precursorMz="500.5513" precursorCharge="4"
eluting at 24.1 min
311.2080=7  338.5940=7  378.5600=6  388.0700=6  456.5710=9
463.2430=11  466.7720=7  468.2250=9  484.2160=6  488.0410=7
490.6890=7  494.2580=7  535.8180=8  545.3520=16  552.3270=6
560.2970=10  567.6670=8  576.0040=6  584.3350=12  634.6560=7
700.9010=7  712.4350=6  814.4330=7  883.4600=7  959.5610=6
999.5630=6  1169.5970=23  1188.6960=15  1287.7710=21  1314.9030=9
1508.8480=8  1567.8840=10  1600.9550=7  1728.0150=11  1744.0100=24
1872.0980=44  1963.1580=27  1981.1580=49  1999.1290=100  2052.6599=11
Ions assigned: 545.3520 y(5); 959.5610 y(9); 1188.6960 y(11); 1287.7710 y(12); 1600.9550 y(16); 584.3350 b(7); 712.4350 b(8); 535.8180 y(10)-17(2+); 311.2080 b(3)-17; 1508.8480 b(16)-17
Best match: KKAAGAGKVTKSAQKAQKAK
Confidence in the match: 90%
Formula: C86H159N29O25
Theoretical neutral mass: 1998.2062 Da
Precursor mass error: -15.0 ppm
Backbone bonds with an ion: 6 of 19
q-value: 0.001
Neutral mass: 1998.176 Da

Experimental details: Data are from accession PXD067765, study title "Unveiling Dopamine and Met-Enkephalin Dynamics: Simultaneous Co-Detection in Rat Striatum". Origin (species): Rattus norvegicus. Sample conditions: material: striatal slice releasate; extract: C18 microbead capture. These peptides were analyzed without prior protease digestion. The instrument used was timsTOF Pro 2.